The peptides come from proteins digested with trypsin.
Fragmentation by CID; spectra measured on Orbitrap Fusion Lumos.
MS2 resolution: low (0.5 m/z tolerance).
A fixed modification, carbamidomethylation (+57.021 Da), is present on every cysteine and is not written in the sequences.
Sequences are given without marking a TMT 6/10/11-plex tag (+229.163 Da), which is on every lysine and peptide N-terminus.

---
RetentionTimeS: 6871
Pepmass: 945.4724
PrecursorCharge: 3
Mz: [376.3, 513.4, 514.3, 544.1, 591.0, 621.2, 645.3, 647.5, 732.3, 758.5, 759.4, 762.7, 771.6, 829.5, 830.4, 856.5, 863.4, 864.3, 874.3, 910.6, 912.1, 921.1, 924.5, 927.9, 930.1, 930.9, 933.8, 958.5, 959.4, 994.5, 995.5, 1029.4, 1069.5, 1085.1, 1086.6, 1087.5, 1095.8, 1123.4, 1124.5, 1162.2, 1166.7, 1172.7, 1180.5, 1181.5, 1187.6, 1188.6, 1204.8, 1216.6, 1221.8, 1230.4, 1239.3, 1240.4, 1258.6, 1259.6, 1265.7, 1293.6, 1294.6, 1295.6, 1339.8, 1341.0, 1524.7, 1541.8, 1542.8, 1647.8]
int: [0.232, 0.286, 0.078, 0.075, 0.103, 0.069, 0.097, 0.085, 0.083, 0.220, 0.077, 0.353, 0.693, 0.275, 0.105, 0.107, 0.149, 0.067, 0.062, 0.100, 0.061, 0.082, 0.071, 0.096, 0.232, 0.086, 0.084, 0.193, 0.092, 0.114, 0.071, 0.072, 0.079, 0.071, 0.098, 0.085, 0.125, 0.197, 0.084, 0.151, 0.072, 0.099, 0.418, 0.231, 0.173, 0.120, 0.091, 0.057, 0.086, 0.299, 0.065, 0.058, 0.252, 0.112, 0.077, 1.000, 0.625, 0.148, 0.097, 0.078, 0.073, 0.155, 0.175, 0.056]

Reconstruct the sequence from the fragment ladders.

The precursor at m/z 945.4724, charge 3+, has a neutral mass of 2833.395 Da.

Beginning at water plus a proton (19.018), read the y ions from the C-terminus:
y1 376.3: +357.3 = K(+229.16)
y2 513.4: +137.1 = H
y4 758.5: +245.1 = possibly M + N (order not shown)
y5 829.5: +71.0 = A
y6 958.5: +129.0 = E
y7 1086.6: +128.1 = Q
y8 1187.6: +101.0 = T
y9 1258.6: +71.0 = A
y(n) 1541.8: +283.2 = possibly P + W (order not shown)
From the end of the y ladder to the whole peptide (MH+): 1292.6 = an unresolved gap

Reading from the N-terminal end, the b series starts at a proton (1.007):
b(n) 645.3: +644.3 = an unresolved gap
b(n) 732.3: +87.0 = S
b(n) 863.4: +131.1 = M
b(n) 994.5: +131.1 = M
b(n) 1123.4: +128.9 = E
b(n) 1180.5: +57.1 = G
b(n) 1293.6: +113.1 = L/I
b(n) 1647.8: +354.2 = an unresolved gap

Together the steps give [gap 644.3]SMMEGL[gap 283.2]ATQEA[gap 245.1]HK, with each open stretch written as its mass. Mass does not tell L from I, so L stands for either.

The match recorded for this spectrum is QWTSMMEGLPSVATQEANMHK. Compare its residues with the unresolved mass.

[+229.1629]-QWT weighs 644.349, for the gap of 644.3.
PSV weighs 283.153, for the gap of 283.2.
NM weighs 245.083, for the gap of 245.1.
Its calculated mass is 2833.397 Da, and the precursor gives 2833.395.

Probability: 99%
Marked peaks: [(376.3, "y1"), (513.4, "y2"), (514.3, "y2 13C"), (544.1, "y7(2+)"), (591.0, "b8(2+)"), (645.3, "b3"), (647.5, "b9(2+)"), (732.3, "b4"), (758.5, "y4"), (759.4, "y4 13C"), (762.7, "y12-H2O(2+)"), (771.6, "y12(2+)"), (829.5, "y5"), (830.4, "y5 13C"), (856.5, "y14(2+)"), (863.4, "b5"), (864.3, "b5 13C"), (912.1, "y15-H2O(2+)"), (921.1, "y15(2+)"), (930.1, "b15-H2O(2+)"), (958.5, "y6"), (959.4, "y6 13C"), (994.5, "b6"), (995.5, "b6 13C"), (1069.5, "y7-NH3"), (1086.6, "y7"), (1087.5, "y7 13C"), (1095.8, "y18(2+)"), (1123.4, "b7"), (1124.5, "b7 13C"), (1180.5, "b8"), (1181.5, "b8 13C"), (1187.6, "y8"), (1188.6, "y8 13C"), (1230.4, "b20(2+) or y20-H2O(2+)"), (1239.3, "y20(2+)"), (1258.6, "y9"), (1259.6, "y9 13C"), (1265.7, "a9"), (1293.6, "b9"), (1294.6, "b9 13C"), (1524.7, "y12-NH3"), (1541.8, "y12"), (1542.8, "y12 13C"), (1647.8, "b13")]